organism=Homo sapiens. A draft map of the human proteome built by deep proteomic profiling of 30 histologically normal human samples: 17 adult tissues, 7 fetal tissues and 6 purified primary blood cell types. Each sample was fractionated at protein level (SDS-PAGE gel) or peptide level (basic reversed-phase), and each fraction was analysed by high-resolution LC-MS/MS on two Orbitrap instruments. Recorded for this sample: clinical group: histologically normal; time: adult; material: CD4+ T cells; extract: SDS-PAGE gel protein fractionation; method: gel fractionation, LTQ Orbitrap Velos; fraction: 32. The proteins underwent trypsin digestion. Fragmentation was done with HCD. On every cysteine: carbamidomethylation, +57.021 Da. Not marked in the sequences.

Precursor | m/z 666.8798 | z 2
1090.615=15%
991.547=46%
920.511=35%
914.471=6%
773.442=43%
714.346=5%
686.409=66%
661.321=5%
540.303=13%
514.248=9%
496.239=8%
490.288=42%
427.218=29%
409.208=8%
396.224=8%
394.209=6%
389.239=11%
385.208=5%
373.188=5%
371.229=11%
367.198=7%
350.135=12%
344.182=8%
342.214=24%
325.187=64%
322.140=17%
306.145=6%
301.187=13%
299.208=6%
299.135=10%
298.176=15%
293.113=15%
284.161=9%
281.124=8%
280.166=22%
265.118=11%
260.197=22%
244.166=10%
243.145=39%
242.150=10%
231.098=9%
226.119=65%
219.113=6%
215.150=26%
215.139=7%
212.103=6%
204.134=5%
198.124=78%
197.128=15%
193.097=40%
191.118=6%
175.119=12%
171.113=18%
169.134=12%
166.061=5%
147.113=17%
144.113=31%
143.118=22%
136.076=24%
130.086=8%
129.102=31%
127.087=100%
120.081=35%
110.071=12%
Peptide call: [+43.0058]-KAVAFSPVTELK, probability 85% or K[+43.0058]AVAFSPVTELK, probability 15%
The fragments leave the site open.
PTMs: carbamylation on the N-terminus | Molecular formula: C61H101N15O18 | Error: +0.1 ppm | Intensity explained: 65% | Protein's organism: Homo sapiens
Annotation, taking the likeliest candidate:
m/z 147.113: y1
m/z 260.197: y2
m/z 389.239: y3
m/z 490.288: y4
m/z 686.409: y6
m/z 773.442: y7
m/z 920.511: y8
m/z 991.547: y9
m/z 1090.615: y10
m/z 243.145: b2
m/z 342.214: b3
m/z 129.102: y1-H2O
m/z 130.086: y1-NH3
m/z 371.229: y3-H2O
m/z 226.119: b2-NH3
m/z 325.187: b3-NH3
m/z 396.224: b4-NH3
m/z 144.113: a1
m/z 215.150: a2
m/z 143.118: internal-AV-CO
m/z 169.134: internal-PV-CO
m/z 171.113: internal-AV
m/z 191.118: internal-AF-CO
m/z 197.128: internal-PV
m/z 219.113: internal-AF
m/z 231.098: internal-TE
m/z 242.150: internal-AVA
m/z 280.166: internal-PVT-H2O
m/z 284.161: internal-SPV
m/z 298.176: internal-PVT
m/z 306.145: internal-AFS
m/z 344.182: internal-TEL
m/z 385.208: internal-SPVT
m/z 427.218: internal-PVTE
m/z 540.303: internal-PVTEL
m/z 120.081: Imm-F